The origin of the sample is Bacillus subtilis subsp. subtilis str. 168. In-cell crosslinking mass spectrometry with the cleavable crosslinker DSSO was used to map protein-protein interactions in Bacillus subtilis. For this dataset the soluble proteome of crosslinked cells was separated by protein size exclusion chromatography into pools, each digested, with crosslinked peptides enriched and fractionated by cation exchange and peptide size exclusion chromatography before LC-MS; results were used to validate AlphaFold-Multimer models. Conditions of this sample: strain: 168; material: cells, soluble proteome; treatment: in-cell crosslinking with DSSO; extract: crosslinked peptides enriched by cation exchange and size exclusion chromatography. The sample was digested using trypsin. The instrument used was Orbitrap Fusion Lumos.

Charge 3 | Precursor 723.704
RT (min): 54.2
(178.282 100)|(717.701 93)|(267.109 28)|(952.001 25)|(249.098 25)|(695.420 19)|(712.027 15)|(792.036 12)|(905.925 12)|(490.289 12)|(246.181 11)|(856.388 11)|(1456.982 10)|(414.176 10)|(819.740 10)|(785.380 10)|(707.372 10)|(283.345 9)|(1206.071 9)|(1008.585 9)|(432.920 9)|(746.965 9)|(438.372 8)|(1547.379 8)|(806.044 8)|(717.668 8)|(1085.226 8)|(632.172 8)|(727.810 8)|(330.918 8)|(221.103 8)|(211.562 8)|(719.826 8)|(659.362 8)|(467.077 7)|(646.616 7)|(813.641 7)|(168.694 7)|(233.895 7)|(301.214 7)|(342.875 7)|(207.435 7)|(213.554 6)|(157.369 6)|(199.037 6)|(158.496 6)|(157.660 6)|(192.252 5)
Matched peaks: 717.701 is prec-H2O(3+); 267.109 is b(2); 952.001 is y(16)(2+); 249.098 is b(2)-H2O; 905.925 is b(15)(2+); 246.181 is y(2); 856.388 is b(14)(2+); 414.176 is b(3); 707.372 is y(12)(2+)
Putative peptide: EHFQTIFGENHEELVLVK
Posterior probability: 90%
Elemental formula: C99H149N25O30 | Theoretical neutral mass: 2168.0902 Da | Cleavages seen: 6 of 17 | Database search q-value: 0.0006 | Protein match: GTP cyclohydrolase 1 (folE, P19465) | Species: Bacillus subtilis | Observed mass: 2168.090 Da | Residues the ladder does not order: E1-H2, Q4-I6, F7-L14, V17-K18